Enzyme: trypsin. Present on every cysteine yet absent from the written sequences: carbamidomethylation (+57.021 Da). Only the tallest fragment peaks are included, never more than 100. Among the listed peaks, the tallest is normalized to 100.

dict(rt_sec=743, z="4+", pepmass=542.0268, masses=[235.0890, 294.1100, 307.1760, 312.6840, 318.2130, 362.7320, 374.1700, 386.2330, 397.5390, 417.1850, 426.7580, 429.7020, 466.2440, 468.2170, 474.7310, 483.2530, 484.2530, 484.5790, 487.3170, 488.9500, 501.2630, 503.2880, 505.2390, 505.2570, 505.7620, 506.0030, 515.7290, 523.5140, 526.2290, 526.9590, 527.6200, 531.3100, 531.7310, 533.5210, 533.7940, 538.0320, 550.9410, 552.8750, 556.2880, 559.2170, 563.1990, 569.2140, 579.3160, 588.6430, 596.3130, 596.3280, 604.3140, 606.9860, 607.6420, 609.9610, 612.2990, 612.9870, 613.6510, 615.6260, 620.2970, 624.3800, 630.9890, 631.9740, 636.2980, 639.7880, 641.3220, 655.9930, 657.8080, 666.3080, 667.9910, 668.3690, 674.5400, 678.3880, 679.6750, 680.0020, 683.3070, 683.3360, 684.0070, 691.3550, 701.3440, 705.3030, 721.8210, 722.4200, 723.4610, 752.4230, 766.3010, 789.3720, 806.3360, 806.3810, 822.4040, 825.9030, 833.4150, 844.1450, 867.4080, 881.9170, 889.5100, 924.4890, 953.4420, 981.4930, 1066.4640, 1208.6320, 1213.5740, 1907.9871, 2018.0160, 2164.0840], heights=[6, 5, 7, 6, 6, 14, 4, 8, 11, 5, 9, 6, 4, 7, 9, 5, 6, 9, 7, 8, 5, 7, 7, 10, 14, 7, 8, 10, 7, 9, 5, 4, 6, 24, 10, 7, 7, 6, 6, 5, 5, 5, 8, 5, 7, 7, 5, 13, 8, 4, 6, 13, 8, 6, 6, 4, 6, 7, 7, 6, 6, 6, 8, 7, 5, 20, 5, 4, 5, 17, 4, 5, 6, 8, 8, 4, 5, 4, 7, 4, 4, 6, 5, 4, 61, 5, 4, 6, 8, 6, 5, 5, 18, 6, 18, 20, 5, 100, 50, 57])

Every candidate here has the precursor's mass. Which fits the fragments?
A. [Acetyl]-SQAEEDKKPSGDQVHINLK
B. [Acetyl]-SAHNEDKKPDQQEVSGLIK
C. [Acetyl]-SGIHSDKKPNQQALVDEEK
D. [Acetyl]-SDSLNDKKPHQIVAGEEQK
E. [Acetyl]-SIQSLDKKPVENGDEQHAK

A, i.e. [Acetyl]-SQAEEDKKPSGDQVHINLK.

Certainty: high, 95%
Peak identities: y4 487.3170 | y5 624.3800 | y6 723.4610 | y11^2+ 604.3140 | y12^2+ 668.3690 | y14^3+ 526.9590 | y16^3+ 612.9870 | y17 1907.9871 | b13^2+ 721.8210 | b17^2+ 953.4420 | y18-H2O 2018.0160 | b5-H2O 569.2140 | internal EDKK 501.2630